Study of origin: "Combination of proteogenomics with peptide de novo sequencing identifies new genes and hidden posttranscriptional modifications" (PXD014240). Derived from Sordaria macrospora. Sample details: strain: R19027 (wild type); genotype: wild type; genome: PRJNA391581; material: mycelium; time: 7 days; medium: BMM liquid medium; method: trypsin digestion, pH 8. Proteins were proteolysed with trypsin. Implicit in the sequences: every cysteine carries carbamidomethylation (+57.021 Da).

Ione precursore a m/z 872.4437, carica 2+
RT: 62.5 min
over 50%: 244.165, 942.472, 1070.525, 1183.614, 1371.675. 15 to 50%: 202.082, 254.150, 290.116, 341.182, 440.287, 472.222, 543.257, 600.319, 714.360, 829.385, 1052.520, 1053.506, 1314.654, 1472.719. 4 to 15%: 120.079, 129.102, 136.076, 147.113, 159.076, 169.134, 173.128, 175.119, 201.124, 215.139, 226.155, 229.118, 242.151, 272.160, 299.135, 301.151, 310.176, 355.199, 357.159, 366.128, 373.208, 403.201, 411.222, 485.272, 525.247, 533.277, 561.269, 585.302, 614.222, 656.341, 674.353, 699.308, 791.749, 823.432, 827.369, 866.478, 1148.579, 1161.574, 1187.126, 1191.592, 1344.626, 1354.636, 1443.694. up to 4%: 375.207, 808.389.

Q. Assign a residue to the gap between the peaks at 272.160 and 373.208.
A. Taking the difference yields 101.048, in agreement with threonine (T), residue mass 101.048.

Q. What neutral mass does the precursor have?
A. Using (m/z − 1.00728) × 2, the mass is 1742.873 Da.

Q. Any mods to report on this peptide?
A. None to report.

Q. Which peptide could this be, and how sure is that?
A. ASITGMIQLDNCPVPK, probability 0.99

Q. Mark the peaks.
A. {"y9": 1070.525, "y10": 1183.614, "y2": 244.165, "y8": 942.472, "y12": 1371.675, "y7": 829.385, "y9-NH3": 1053.506, "y13": 1472.719, "y6": 714.360, "y4": 440.287, "y11": 1314.654, "b3-H2O": 254.150, "b6-H2O": 543.257, "int(TGM)": 290.116, "y9-H2O": 1052.520, "y5": 600.319, "y1-H2O": 129.102, "b4": 373.208, "b6": 561.269, "int(IT)": 215.139, "y2-H2O": 226.155, "y1": 147.113, "b3": 272.160, "b7-H2O": 656.341, "int(ITGM)": 403.201, "b2": 159.076, "a6": 533.277, "b4-H2O": 355.199, "int(IQ)": 242.151, "int(SI)": 201.124, "int(CPV)": 357.159, "b7": 674.353, "int(SI-CO)": 173.128, "int(LD)": 229.118}

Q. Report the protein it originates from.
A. glutaryl-CoA dehydrogenase (ETF) (SMACR_08739, A0A8S9A4F0), residues 260 to 275.

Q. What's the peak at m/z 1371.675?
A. The m/z 1371.675 peak is y12, meaning the last 12 residues (GMIQLDNCPVPK), charge 1+.

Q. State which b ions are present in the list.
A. b2, b3, b4, b6 and b7.

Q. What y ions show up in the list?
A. y1, y2, y4, y5, y6, y7, y8, y9, y10, y11, y12 and y13.